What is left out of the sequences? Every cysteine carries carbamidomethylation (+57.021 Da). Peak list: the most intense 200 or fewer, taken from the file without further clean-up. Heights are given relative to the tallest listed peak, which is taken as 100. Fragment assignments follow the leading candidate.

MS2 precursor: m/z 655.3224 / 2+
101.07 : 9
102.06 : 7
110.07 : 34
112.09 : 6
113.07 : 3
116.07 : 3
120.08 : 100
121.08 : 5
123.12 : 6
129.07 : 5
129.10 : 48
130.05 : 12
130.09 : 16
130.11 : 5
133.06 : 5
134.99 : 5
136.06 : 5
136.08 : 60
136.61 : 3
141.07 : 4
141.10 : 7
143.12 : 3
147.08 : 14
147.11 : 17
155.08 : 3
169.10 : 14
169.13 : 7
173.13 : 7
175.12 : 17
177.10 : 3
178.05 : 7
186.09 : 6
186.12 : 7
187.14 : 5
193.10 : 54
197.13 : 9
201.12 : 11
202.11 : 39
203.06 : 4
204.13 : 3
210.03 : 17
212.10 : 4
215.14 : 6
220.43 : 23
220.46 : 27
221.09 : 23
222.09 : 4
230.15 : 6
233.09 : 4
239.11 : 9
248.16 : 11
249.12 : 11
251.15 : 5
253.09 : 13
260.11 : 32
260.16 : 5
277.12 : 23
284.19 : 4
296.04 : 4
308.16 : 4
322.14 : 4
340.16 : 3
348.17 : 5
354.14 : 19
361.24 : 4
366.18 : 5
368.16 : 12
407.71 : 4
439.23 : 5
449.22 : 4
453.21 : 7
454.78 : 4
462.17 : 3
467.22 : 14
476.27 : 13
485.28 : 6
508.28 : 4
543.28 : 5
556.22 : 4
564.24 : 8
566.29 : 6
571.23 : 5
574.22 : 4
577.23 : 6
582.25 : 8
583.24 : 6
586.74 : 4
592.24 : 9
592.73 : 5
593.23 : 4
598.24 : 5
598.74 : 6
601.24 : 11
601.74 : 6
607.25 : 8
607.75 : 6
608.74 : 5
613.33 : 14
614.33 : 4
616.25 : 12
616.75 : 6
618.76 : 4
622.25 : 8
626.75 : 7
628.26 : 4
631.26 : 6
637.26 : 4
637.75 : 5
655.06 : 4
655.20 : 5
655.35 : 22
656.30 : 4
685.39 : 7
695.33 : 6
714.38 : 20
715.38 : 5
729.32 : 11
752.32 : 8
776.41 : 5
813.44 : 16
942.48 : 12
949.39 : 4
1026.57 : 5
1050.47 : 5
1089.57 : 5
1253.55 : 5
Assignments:
  147.11 y1+
  248.16 y2+
  361.24 y3+
  476.27 y4+
  613.33 y5+
  714.38 y6+
  813.44 y7+
  942.48 y8+
  221.09 b2+
  368.16 b3+
  129.10 y1-H2O+
  130.09 y1-NH3+
  230.15 y2-H2O+
  193.10 a2+
  354.14 THD internal
  366.18 HDI internal
  453.21 VTHD internal
  467.22 EVTH internal
  102.06 immonium E
  110.07 immonium H
  120.08 immonium F
  136.08 immonium Y
  121.08 immonium F isotope
  130.11 y1-H2O+ isotope
  614.33 y5+ isotope
  715.38 y6+ isotope
Best hit: GYFEVTHDITK 99%
Modified residues: none; Formula: C60H88N14O19; Monoisotopic mass: 1308.6350 Da; Error: -3.6 ppm; Matched intensity: 42%; Bonds covered: 9 of 10; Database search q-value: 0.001; Cleavage: one end was not made by the enzyme; Residues the ladder does not order: G1-Y2

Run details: The proteins had been digested by trypsin. Instrument and fragmentation method: Q Exactive HF, HCD.